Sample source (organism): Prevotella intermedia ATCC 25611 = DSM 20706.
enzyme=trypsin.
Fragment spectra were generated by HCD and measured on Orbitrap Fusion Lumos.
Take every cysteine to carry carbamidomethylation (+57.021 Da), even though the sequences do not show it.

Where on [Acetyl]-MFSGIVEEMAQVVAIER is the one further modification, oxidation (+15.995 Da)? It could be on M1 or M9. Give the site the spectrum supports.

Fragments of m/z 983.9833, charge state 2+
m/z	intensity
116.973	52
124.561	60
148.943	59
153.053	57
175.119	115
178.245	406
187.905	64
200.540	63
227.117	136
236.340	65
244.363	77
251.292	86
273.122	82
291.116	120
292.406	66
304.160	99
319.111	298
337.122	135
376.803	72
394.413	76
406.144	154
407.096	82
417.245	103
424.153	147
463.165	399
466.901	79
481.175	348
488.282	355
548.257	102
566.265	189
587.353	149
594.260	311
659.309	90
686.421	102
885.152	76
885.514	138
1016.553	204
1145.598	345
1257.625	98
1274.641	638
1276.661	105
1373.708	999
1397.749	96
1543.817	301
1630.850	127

The modified residue is M1: [Acetyl]-M[Oxidation]FSGIVEEMAQVVAIER. ion(s): b4 at 481.175, y11 at 1274.641 and y12 at 1373.708 | fits: M1 | does not fit: M9.

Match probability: 0.99
Fragment annotation:
y1	175.119
b2-CH4SO	273.122
y2	304.160
b2-H2O	319.111
b2	337.122
b3-H2O	406.144
y3	417.245
b3	424.153
b4-H2O	463.165
b4	481.175
y4	488.282
a5	566.265
y5	587.353
b5	594.260
y6	686.421
y8	885.514
y9	1016.553
y10	1145.598
y11-NH3	1257.625
y11	1274.641
y12	1373.708
y14	1543.817
y15	1630.850